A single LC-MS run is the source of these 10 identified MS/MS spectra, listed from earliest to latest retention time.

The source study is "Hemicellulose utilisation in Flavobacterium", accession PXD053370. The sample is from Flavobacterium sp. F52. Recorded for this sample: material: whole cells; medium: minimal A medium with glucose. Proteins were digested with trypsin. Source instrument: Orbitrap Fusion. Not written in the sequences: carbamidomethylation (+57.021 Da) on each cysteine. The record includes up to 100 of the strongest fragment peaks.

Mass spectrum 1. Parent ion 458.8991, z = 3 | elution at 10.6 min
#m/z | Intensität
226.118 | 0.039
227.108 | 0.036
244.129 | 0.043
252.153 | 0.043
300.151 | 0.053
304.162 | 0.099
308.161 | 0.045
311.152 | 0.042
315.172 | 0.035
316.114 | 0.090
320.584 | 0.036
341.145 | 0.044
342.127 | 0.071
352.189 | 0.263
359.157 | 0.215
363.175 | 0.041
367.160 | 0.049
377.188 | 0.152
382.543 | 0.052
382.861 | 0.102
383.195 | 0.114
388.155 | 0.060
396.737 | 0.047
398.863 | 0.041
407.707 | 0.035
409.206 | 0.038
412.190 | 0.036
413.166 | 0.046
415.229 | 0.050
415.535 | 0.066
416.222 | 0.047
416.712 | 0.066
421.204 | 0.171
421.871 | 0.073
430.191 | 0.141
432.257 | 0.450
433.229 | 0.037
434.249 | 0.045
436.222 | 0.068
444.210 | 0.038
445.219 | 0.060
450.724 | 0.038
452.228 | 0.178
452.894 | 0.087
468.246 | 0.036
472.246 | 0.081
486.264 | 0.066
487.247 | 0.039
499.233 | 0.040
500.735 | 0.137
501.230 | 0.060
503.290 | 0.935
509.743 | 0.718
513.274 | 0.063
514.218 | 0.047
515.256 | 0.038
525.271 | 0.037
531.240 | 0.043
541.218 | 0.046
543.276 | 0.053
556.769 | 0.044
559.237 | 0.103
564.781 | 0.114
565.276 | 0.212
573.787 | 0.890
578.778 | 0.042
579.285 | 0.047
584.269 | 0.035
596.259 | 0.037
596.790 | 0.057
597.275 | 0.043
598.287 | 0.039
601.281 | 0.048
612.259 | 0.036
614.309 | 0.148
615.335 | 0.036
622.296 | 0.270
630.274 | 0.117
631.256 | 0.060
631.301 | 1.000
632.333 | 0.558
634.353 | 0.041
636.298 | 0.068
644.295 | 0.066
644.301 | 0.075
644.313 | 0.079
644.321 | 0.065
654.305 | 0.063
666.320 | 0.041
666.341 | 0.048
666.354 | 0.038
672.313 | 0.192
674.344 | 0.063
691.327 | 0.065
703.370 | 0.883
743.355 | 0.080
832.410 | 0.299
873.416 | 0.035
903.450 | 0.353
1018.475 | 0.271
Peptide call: LDKDAEAEAKER, 0.99
Labelled peaks:
304.162	y2
432.257	y3
503.290	y4
252.153	y4^2+
632.333	y5
703.370	y6
352.189	y6^2+
832.410	y7
416.712	y7^2+
903.450	y8
452.228	y8^2+
1018.475	y9
509.743	y9^2+
573.787	y10^2+
382.861	y10^3+
631.301	y11^2+
421.204	y11^3+
472.246	b4
543.276	b5
672.313	b6
743.355	b7
415.229	y3-NH3
486.264	y4-NH3
308.161	y5-NH3^2+
407.707	y7-H2O^2+
500.735	y9-H2O^2+
501.230	y9-NH3^2+
564.781	y10-H2O^2+
565.276	y10-NH3^2+
622.296	y11-H2O^2+
525.271	b5-H2O
654.305	b6-H2O
363.175	b7-H2O^2+
644.321	a6
452.894	precursor-H2O^3+
244.129	DK internal
316.114	DAE internal
359.157	DKD internal
430.191	DKDA internal
444.210	KDAE internal
383.195	y10^3+ iso1

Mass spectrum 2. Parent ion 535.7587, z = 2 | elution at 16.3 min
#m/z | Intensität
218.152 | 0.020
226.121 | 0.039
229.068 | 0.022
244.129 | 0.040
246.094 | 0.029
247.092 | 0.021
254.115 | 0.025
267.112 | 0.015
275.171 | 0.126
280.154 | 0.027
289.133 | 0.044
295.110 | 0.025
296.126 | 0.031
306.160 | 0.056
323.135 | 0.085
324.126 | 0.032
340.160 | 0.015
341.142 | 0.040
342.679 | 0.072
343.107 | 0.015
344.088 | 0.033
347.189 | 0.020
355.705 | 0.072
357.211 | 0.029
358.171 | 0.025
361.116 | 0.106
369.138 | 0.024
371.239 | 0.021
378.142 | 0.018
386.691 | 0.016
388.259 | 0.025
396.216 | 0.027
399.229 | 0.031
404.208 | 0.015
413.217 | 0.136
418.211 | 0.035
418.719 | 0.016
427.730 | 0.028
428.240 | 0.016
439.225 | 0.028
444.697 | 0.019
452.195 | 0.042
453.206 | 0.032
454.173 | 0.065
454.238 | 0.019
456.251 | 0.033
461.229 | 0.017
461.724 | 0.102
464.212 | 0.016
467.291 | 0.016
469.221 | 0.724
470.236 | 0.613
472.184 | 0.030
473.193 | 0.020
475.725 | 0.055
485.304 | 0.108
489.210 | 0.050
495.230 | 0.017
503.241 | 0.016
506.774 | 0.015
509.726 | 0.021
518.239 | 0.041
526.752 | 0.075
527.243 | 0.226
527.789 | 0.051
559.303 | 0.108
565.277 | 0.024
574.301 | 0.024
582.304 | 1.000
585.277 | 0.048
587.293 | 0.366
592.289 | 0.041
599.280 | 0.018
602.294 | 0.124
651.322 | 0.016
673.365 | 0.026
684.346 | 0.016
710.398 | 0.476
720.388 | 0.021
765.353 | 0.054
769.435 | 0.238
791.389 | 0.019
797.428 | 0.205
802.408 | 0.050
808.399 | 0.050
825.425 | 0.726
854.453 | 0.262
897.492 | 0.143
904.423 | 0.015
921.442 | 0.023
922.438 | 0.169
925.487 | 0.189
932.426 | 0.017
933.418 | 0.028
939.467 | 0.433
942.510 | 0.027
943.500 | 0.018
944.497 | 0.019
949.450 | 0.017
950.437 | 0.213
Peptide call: MNDKIYMR, 0.99
Labelled peaks:
306.160	y2
469.221	y3
582.304	y4
710.398	y5
355.705	y5^2+
825.425	y6
413.217	y6^2+
939.467	y7
470.236	y7^2+
361.116	b3
489.210	b4
602.294	b5
765.353	b6
289.133	y2-NH3
452.195	y3-NH3
565.277	y4-NH3
347.189	y5-NH3^2+
808.399	y6-NH3
404.208	y6-H2O^2+
922.438	y7-NH3
461.229	y7-H2O^2+
461.724	y7-NH3^2+
343.107	b3-H2O
344.088	b3-NH3
472.184	b4-NH3
574.301	a5
526.752	precursor-H2O^2+
527.243	precursor-NH3^2+
244.129	DK internal
295.110	YM internal
357.211	DKI internal
358.171	NDK internal

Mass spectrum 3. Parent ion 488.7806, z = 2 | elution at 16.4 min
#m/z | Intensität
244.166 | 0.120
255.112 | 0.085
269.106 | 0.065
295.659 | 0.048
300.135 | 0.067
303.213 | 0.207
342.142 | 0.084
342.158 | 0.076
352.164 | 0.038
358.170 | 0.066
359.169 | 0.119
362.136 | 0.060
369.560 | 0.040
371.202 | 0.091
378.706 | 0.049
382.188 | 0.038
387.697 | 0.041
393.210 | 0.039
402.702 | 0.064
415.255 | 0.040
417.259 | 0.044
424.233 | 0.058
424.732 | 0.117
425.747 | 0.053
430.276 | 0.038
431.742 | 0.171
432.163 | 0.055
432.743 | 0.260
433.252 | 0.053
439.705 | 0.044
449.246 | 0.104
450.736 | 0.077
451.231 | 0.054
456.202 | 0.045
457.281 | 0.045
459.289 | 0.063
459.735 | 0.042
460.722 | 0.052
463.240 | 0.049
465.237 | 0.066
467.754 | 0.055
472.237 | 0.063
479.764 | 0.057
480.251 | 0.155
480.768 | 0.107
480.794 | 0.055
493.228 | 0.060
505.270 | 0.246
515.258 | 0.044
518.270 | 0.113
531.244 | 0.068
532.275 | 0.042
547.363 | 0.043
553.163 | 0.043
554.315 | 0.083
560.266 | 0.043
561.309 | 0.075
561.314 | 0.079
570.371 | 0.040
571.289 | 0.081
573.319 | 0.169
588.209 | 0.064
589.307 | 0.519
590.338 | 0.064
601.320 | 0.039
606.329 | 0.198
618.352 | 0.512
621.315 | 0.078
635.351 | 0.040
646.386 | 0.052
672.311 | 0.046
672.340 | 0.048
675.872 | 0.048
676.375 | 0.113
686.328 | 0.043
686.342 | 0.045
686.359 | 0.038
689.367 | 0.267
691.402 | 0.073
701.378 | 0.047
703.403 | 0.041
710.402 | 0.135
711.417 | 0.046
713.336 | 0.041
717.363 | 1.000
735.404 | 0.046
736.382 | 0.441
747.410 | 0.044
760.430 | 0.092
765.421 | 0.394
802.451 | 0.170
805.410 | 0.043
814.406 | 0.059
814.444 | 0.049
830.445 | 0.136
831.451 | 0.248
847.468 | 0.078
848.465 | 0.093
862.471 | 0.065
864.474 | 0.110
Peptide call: VRDFAQIK, 0.90
Labelled peaks:
459.289	y4
371.202	b3
518.270	b4
589.307	b5
717.363	b6
830.445	b7
561.309	a5
689.367	a6
802.451	a7

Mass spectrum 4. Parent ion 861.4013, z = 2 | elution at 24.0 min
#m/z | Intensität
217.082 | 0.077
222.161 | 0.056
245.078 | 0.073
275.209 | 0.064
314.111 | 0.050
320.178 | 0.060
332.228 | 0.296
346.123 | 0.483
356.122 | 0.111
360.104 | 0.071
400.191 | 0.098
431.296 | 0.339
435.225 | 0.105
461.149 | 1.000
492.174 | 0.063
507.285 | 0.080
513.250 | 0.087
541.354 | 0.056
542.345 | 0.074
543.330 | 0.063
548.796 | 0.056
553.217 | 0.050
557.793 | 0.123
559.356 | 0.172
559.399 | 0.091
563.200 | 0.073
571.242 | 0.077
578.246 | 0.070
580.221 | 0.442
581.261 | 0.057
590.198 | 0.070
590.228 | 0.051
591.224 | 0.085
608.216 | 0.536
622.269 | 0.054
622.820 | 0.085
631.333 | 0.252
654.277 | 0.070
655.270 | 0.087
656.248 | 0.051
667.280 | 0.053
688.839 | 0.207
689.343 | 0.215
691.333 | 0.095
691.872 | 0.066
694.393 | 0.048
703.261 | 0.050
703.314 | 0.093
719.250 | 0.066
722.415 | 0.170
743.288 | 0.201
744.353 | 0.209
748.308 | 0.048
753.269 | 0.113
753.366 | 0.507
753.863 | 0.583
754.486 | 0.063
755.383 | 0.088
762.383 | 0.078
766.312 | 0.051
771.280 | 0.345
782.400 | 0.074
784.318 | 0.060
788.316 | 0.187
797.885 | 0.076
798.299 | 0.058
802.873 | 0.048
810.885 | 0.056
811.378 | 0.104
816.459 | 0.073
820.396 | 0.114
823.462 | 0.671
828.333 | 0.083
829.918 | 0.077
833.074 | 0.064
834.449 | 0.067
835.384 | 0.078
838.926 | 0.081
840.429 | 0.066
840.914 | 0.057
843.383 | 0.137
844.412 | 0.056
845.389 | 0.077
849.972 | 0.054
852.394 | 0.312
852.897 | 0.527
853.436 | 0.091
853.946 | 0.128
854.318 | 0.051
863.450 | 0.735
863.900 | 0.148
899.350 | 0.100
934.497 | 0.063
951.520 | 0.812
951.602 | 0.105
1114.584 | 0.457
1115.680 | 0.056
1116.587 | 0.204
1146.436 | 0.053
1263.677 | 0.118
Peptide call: SDEEFYQTYQVGKK, 0.90; else SEDEFYQTYQVGKK, 0.05
The peaks leave doubt about the order of one residue pair.
Labelled peaks (top candidate):
275.209	y2
332.228	y3
431.296	y4
559.356	y5
722.415	y6
823.462	y7
951.520	y8
1114.584	y9
557.793	y9^2+
631.333	y10^2+
461.149	b4
608.216	b5
771.280	b6
934.497	y8-NH3
548.796	y9-H2O^2+
622.820	y10-NH3^2+
753.269	b6-H2O
580.221	a5
743.288	a6
852.394	precursor-H2O^2+
852.897	precursor-NH3^2+

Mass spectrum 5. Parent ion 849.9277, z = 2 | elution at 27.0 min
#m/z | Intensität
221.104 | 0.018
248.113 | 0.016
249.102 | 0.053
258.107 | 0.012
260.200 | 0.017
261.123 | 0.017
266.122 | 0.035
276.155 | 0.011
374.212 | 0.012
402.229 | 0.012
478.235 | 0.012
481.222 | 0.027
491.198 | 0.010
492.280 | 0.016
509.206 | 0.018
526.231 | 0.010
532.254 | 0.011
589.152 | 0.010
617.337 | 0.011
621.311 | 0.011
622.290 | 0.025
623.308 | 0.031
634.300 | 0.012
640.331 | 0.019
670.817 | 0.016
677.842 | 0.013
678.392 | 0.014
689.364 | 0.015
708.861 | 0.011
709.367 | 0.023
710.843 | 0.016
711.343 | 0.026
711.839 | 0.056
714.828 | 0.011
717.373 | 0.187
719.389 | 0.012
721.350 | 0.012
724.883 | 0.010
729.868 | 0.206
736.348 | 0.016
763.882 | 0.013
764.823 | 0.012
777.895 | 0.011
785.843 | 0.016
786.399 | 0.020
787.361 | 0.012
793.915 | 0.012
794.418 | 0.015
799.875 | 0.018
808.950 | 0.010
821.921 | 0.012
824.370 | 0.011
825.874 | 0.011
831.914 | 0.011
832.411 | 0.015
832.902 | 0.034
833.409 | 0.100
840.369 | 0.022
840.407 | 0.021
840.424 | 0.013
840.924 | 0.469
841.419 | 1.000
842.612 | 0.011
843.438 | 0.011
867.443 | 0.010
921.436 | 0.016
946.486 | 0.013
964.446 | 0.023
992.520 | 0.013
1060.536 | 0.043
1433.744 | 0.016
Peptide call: QHPYLNLDTNINTR, 0.90
Labelled peaks:
617.337	y5
833.409	y7
946.486	y8
1060.536	y9
1433.744	y12
717.373	y12^2+
266.122	b2
526.231	b4
708.861	y12-NH3^2+
248.113	b2-H2O
249.102	b2-NH3
509.206	b4-NH3
621.311	b5-H2O
622.290	b5-NH3
736.348	b6-NH3
964.446	b8-NH3
840.924	precursor-H2O^2+
841.419	precursor-NH3^2+
261.123	PY internal

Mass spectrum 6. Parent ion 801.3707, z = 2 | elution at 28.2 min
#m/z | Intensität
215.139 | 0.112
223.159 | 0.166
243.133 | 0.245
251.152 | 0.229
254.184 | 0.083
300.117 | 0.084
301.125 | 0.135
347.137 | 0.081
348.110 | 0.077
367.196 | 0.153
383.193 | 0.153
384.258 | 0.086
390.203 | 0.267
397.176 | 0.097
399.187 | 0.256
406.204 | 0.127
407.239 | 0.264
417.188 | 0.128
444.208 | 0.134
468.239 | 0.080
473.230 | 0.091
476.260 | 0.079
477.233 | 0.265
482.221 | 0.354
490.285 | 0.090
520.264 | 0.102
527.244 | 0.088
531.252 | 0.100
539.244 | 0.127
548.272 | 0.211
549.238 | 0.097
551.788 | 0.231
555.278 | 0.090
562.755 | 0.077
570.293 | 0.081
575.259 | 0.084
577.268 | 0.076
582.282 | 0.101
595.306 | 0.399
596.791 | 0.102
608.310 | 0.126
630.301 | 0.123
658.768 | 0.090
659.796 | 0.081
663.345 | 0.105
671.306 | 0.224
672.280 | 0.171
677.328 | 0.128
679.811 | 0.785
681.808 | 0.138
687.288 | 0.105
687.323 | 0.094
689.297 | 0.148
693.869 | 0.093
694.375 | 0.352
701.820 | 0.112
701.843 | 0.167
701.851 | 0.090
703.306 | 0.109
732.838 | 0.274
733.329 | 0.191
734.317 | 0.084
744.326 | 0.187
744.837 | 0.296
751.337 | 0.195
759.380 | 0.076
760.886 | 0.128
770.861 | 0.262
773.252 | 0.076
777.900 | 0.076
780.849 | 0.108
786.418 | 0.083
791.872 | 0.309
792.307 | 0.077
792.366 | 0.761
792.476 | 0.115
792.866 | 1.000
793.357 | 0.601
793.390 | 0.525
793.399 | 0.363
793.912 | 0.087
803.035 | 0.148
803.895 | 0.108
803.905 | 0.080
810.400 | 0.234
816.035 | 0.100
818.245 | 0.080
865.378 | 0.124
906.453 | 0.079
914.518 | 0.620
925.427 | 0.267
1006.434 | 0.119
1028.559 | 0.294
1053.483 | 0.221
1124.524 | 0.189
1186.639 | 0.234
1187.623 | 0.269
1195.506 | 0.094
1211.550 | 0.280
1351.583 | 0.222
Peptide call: HIGVSNENAWGMMR, 0.90
Labelled peaks:
751.337	y6
865.378	y7
1195.506	y10
1351.583	y12
732.838	y13^2+
251.152	b2
407.239	b4
608.310	b6
734.317	y6-NH3
476.260	b5-H2O
792.366	precursor-H2O^2+
792.866	precursor-H2O^2+ iso1

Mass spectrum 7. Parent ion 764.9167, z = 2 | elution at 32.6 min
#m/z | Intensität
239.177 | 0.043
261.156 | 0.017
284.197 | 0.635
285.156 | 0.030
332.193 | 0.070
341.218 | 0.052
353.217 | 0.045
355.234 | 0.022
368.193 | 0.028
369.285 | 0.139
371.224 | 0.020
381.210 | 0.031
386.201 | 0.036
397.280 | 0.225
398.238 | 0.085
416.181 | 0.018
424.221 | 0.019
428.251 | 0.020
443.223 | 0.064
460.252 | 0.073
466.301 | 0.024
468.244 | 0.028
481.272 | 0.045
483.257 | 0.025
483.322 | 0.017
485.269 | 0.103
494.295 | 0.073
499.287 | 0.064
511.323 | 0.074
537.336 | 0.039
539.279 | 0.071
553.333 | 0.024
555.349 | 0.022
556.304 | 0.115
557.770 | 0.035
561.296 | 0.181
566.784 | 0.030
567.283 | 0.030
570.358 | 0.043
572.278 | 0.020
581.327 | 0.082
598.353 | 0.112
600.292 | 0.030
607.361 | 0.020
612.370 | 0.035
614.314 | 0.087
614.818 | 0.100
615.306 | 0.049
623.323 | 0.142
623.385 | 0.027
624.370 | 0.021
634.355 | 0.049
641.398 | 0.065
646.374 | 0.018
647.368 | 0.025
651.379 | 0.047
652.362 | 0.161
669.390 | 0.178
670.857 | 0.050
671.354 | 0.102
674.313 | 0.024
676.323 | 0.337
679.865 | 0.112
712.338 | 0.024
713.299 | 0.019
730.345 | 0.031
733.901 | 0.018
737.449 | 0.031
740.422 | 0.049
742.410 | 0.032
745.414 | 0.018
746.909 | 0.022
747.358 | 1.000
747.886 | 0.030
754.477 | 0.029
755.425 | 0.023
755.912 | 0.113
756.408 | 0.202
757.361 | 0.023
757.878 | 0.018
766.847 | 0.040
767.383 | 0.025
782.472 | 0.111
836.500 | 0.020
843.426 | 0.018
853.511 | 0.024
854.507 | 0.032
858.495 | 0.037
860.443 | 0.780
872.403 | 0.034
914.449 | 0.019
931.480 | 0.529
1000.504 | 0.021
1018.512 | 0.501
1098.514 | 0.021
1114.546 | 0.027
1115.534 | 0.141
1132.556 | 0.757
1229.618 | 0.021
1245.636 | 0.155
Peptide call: GLLINSAIADTQANK, 0.99
Labelled peaks:
261.156	y2
332.193	y3
460.252	y4
561.296	y5
676.323	y6
747.358	y7
860.443	y8
931.480	y9
1018.512	y10
1132.556	y11
566.784	y11^2+
1245.636	y12
623.323	y12^2+
679.865	y13^2+
284.197	b3
397.280	b4
511.323	b5
598.353	b6
669.390	b7
782.472	b8
853.511	b9
443.223	y4-NH3
914.449	y9-NH3
1000.504	y10-H2O
1114.546	y11-H2O
1115.534	y11-NH3
557.770	y11-H2O^2+
614.314	y12-H2O^2+
670.857	y13-H2O^2+
671.354	y13-NH3^2+
494.295	b5-NH3
581.327	b6-NH3
651.379	b7-H2O
652.362	b7-NH3
369.285	a4
570.358	a6
641.398	a7
754.477	a8
755.912	precursor-H2O^2+
756.408	precursor-NH3^2+
341.218	LIN internal
386.201	INSA internal
428.251	LINS internal
567.283	y11^2+ iso1
614.818	y12-H2O^2+ iso1

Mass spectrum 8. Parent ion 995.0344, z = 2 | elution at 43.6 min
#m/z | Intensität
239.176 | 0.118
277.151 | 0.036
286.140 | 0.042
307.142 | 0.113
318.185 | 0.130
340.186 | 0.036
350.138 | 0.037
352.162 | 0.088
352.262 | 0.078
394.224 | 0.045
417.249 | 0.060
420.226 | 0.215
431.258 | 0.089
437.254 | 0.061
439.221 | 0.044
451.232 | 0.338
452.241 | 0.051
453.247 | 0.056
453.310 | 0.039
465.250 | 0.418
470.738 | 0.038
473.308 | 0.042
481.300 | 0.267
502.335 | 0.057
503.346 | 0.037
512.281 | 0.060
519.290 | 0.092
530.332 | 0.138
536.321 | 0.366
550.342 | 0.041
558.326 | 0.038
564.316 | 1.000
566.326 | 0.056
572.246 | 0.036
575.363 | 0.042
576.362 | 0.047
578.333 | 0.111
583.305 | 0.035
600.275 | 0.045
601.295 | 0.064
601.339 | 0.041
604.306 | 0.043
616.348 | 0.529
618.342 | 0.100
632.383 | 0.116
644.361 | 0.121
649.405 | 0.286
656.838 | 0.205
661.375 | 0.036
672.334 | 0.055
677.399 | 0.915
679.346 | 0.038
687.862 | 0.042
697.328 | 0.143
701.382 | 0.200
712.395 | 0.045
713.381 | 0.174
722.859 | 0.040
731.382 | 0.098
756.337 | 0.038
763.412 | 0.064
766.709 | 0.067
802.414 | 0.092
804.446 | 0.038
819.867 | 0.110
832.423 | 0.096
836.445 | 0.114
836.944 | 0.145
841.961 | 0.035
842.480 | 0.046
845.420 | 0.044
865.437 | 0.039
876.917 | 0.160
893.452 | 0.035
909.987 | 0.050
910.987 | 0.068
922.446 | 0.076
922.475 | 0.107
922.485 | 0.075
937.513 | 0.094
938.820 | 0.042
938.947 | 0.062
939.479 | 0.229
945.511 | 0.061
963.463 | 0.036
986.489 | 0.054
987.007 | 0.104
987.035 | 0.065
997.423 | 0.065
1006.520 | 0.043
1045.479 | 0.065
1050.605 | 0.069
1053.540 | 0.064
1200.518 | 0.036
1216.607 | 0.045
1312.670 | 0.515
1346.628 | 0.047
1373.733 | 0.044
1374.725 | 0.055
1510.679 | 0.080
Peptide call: LGFFVLPYIHADPVLCK, 0.99
Labelled peaks:
307.142	y2
420.226	y3
519.290	y4
616.348	y5
731.382	y6
802.414	y7
939.479	y8
1312.670	y11
656.838	y11^2+
713.381	y12^2+
836.445	y14^2+
909.987	y15^2+
318.185	b3
465.250	b4
564.316	b5
677.399	b6
937.513	b8
1050.605	b9
1373.733	b12
841.961	b15^2+
922.446	y8-NH3
437.254	a4
536.321	a5
649.405	a6
352.162	GFF internal
451.232	GFFV internal
697.328	PYIHAD internal
836.944	y14^2+ iso1
1374.725	b12 iso1

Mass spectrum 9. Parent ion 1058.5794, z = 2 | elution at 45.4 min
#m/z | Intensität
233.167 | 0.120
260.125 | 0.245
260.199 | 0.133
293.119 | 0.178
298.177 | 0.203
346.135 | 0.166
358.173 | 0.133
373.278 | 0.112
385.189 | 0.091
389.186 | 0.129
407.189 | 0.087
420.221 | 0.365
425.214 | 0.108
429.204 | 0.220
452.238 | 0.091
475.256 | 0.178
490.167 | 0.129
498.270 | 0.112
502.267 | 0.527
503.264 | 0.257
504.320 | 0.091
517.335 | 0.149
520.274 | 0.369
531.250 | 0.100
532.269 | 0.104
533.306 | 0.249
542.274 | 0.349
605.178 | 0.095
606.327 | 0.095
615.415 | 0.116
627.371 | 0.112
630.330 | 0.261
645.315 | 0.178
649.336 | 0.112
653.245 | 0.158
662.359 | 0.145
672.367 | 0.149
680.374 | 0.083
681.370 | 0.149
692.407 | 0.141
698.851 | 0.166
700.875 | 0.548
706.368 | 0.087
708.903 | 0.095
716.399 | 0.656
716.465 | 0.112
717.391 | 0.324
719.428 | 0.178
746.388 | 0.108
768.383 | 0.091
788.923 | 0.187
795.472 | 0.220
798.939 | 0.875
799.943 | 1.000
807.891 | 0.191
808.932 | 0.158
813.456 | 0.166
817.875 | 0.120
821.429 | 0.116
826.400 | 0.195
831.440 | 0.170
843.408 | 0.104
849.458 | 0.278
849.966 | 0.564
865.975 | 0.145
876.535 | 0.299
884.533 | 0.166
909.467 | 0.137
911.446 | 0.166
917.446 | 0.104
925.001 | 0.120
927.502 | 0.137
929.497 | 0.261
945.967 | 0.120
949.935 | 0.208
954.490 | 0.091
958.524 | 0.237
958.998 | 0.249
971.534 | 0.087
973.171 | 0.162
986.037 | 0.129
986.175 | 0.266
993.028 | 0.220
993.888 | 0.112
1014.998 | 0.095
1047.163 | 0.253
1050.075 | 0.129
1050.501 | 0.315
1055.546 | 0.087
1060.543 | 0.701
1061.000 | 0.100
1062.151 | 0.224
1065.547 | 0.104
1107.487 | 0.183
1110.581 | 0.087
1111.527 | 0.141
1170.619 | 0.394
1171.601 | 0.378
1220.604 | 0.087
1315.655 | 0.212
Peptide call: ASFITPVPGGVGPM(+15.99)TIAMLLK, 0.85
Labelled peaks:
260.199	y2
373.278	y3
504.320	y4
700.875	y14^2+
798.939	y16^2+
849.458	y17^2+
520.274	b5
716.399	b7
813.456	b8
927.502	b10
502.267	b5-H2O
909.467	b10-H2O
1050.075	precursor-NH3^2+
298.177	TPV internal
849.966	y17^2+ iso1

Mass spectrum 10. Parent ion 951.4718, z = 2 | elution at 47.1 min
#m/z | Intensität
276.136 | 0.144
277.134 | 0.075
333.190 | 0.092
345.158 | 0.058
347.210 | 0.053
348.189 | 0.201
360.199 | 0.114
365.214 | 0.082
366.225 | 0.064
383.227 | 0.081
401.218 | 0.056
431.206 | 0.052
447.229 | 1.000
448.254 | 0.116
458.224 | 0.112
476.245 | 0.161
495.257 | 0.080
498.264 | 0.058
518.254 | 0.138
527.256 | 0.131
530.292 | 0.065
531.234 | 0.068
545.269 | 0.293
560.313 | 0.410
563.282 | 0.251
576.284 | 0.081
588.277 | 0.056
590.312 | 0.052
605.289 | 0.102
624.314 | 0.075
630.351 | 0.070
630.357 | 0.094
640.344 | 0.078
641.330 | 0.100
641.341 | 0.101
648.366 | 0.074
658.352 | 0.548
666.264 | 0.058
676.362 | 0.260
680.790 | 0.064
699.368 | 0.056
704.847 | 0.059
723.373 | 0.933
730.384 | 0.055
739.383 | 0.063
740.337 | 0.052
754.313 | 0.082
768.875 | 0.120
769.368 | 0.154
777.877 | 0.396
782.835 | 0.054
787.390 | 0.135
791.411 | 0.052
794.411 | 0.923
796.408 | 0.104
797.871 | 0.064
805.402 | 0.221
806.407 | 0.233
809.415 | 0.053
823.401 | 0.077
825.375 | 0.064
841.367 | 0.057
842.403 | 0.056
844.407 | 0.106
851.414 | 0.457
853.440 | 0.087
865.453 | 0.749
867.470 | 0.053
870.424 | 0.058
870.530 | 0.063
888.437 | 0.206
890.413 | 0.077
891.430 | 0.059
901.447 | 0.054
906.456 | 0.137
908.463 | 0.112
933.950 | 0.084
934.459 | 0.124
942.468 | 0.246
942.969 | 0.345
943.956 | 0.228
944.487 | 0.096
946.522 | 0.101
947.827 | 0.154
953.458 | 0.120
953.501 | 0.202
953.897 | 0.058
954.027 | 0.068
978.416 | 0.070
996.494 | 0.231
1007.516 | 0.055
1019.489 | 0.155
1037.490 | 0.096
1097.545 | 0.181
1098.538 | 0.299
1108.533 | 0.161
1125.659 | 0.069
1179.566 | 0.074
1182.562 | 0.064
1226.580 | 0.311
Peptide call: AIFQSIETM(+15.99)AAYISANR, 0.90
Labelled peaks:
360.199	y3
447.229	y4
560.313	y5
723.373	y6
794.411	y7
865.453	y8
1037.490	b9
1108.533	b10
1179.566	b11
1019.489	b9-H2O
942.468	precursor-H2O^2+
942.969	precursor-NH3^2+
348.189	AYI internal
458.224	QSIE internal
476.245	IFQS internal